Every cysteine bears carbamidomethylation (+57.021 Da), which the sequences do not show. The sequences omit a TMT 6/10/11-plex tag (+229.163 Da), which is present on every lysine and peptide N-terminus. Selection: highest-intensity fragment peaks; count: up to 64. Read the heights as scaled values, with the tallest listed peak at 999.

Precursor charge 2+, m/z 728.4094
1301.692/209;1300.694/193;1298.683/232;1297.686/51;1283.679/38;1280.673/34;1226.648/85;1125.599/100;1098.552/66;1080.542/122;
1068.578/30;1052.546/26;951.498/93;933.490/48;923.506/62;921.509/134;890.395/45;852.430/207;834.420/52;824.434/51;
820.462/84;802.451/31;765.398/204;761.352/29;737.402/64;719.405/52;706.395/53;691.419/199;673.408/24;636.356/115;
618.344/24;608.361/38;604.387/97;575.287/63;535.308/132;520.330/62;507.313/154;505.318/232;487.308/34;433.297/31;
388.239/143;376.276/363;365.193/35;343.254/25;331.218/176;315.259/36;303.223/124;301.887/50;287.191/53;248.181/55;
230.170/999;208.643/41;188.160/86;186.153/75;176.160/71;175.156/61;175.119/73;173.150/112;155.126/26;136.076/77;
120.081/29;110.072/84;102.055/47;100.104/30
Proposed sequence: TGFTESVEK
Assignment confidence: confident
Could also be: none
Elemental formula: C59[13C]8H108N12[15N]2O21
Theoretical neutral mass: 1454.8023 Da
Precursor error: +1.4 ppm
Bonds covered: 8 of 8
Source protein: Pericentriolar material 1 protein (Pcm1, Q9R0L6)
Position in protein: 1223-1231
Precursor neutral mass: 1454.804 Da
Fragment annotation:
376.276,y1
505.318,y2
604.387,y3
691.419,y4
820.462,y5
921.509,y6
1068.578,y7
1125.599,y8
331.218,b1
388.239,b2
535.308,b3
636.356,b4
765.398,b5
852.430,b6
951.498,b7
1080.542,b8
487.308,y2-H2O
673.408,y4-H2O
802.451,y5-H2O
618.344,b4-H2O
834.420,b6-H2O
933.490,b7-H2O
303.223,a1
507.313,a3
608.361,a4
737.402,a5
824.434,a6
923.506,a7
1052.546,a8
719.405,precursor-H2O(2+)
102.055,imm E
120.081,imm F
230.170,intact tag

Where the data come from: This one is from Mus musculus. Protease: trypsin. Spectra were recorded on Q Exactive HF using HCD fragmentation.